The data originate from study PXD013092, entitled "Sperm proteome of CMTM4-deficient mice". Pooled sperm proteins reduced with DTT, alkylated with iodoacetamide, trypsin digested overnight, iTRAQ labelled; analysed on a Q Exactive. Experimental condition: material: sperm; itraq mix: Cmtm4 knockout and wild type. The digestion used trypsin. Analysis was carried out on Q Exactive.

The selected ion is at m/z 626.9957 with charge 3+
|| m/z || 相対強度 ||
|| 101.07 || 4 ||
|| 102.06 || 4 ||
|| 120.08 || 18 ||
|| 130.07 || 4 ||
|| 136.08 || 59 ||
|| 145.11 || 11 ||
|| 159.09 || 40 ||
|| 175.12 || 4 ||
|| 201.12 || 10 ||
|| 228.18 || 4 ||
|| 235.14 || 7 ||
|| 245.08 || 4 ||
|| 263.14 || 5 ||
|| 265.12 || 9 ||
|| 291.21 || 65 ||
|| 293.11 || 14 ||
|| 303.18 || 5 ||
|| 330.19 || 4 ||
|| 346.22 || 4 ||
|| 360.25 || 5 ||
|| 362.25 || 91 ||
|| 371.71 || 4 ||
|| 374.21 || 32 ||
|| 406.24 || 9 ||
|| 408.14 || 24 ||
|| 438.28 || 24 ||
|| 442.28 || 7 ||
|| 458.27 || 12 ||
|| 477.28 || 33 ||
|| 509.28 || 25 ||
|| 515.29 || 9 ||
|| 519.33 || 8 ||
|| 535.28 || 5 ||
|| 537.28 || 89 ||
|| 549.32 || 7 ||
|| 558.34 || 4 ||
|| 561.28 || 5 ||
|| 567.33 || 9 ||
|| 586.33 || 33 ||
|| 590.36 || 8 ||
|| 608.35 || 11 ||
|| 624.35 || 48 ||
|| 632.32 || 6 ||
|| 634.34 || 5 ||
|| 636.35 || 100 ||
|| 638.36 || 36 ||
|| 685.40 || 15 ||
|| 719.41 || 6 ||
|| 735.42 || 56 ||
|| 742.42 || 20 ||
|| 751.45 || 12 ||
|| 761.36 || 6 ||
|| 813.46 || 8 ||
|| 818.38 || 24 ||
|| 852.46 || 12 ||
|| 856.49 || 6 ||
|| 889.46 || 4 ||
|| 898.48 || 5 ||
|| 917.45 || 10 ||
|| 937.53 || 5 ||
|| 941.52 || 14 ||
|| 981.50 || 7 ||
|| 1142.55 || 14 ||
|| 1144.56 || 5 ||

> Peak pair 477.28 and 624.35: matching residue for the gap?
The separation is 147.07, consistent with phenylalanine (F) at residue mass 147.07.

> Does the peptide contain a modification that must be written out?
Yes, the peptide carries an iTRAQ 4-plex tag on the N-terminus and an iTRAQ 4-plex tag on K14.

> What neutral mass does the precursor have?
Multiplying (m/z − 1.00728) by 3 gives a neutral mass of 1877.965 Da.

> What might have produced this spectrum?
(+144.10)-GTAYVVYEDIFDAK(+144.10) 99%

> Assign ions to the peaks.
636.35 = b5, 362.25 = y2, 537.28 = b4, 291.21 = y1, 136.08 = imm Y, 735.42 = b6, 624.35 = y4, 477.28 = y3, 374.21 = b3, 509.28 = a4, 408.14 = internal YED, 120.08 = imm F, 293.11 = internal YE, 1142.55 = b9, 852.46 = y6, 608.35 = a5, 145.11 = cleaved tag, 265.12 = internal YE-CO, 981.50 = y7, 235.14 = internal YV-CO, 1144.56 = y8, 898.48 = b7, 303.18 = b2, 263.14 = internal YV, 346.22 = a3, 102.06 = imm E, 245.08 = internal ED